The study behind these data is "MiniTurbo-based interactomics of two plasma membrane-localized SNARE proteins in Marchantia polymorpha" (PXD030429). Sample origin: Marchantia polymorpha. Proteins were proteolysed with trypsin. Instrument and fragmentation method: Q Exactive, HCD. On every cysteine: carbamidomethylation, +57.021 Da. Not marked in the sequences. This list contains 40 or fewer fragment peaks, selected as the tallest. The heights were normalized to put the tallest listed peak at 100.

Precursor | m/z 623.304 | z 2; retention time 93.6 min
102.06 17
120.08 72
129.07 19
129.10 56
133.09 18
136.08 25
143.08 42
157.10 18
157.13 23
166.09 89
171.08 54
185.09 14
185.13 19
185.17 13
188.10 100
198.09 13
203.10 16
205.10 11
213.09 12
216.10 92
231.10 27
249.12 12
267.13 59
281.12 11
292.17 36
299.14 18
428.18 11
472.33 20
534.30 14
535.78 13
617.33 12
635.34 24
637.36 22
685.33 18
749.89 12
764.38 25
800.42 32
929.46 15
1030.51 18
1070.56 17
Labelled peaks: {"188.10": "a2", "216.10": "b2", "166.09": "y1", "120.08": "F immonium", "267.13": "y2", "292.17": "internal-YK", "800.42": "y6", "231.10": "internal-TE", "136.08": "Y immonium", "637.36": "y5", "299.14": "b3-H2O", "1030.51": "y8", "102.06": "E immonium", "203.10": "internal-TT", "929.46": "y7", "534.30": "internal-EYKL", "185.09": "internal-TT-H2O", "198.09": "b2-H2O", "249.12": "y2-H2O", "213.09": "internal-TE-H2O", "428.18": "b4-H2O"}
Proposed peptide: NTTEYKLETF - firm, 99%
Modifications: none
Calculated monoisotopic mass: 1244.5925 Da
Explained intensity: 63%
Bonds covered: 6 of 9
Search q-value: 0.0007
Cleavage: one end was not made by the enzyme
Order taken from the database: N1-T2, K6-E8